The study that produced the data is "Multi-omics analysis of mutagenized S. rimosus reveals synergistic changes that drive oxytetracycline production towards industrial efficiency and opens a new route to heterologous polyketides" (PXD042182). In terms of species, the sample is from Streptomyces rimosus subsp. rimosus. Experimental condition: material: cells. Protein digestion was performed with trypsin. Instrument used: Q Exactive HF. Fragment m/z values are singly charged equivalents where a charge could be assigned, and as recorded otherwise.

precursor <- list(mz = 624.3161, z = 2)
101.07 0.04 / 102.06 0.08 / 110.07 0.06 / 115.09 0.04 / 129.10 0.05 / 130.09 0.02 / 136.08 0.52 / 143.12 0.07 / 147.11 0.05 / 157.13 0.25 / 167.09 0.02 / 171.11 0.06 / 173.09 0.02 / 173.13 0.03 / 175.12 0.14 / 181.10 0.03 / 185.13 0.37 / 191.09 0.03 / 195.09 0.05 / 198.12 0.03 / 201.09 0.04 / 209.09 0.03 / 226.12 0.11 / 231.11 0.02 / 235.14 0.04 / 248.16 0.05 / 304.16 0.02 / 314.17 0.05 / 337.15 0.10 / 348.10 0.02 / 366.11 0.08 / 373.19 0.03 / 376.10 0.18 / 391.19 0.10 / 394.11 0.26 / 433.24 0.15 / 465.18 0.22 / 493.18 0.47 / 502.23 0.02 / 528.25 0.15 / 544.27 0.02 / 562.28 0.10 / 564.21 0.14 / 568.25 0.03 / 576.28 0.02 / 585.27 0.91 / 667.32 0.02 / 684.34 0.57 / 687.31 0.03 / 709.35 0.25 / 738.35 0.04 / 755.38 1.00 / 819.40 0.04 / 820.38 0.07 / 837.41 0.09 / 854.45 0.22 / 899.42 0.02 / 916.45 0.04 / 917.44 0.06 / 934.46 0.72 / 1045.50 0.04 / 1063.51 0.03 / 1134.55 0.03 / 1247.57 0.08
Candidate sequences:
* LAEPQFEGQTK (very strong)
Modified residues: none
Formula: C55H86N14O19
Calculated monoisotopic mass: 1246.6194 Da
Precursor error: -1.4 ppm
Matched intensity: 31%
Protein: DNA topoisomerase (ATP-hydrolyzing) (gyrB2, A0ABY3YWQ7)
Species: Streptomyces rimosus
Order taken from the database: G8-Q9
Labelled peaks: 101.07 imm(Q), 102.06 imm(E), 129.10 y1-18, 130.09 y1-17, 147.11 y1, 157.13 a2, 185.13 b2, 248.16 y2, 314.17 b3, 373.19 int PQF, 433.24 y4, 502.23 int EPQF, 544.27 y5-18, 562.28 y5, 687.31 int PQFEGQ, 709.35 y6, 819.40 y7-18, 820.38 y7-17, 837.41 y7, 916.45 y8-18, 917.44 y8-17, 934.46 y8, 1045.50 y9-18, 1063.51 y9, 1134.55 y10